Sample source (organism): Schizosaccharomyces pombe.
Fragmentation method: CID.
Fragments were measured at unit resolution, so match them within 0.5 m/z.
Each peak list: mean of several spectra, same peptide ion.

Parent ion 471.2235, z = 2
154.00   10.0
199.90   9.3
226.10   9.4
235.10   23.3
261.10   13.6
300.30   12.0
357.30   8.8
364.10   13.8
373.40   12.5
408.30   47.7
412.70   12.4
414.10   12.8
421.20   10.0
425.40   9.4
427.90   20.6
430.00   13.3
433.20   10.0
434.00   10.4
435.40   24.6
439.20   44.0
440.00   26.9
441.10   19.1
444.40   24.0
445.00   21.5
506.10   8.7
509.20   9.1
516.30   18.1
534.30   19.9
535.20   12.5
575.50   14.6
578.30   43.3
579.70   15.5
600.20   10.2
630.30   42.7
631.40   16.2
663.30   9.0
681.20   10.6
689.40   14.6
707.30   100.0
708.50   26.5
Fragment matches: y6 at 707.30, y3 at 408.30, y5 at 578.30, b2 at 235.10, y7²⁺ at 427.90, b5 at 534.30, b3 at 364.10, y2 at 261.10, b6 at 681.20, b4 at 421.20, b6-H2O at 663.30
Possible identities:
#1 SM(ox)EGIFNK (0.99)
PTMs: oxidation on M2
Elemental formula: C40H64N10O14S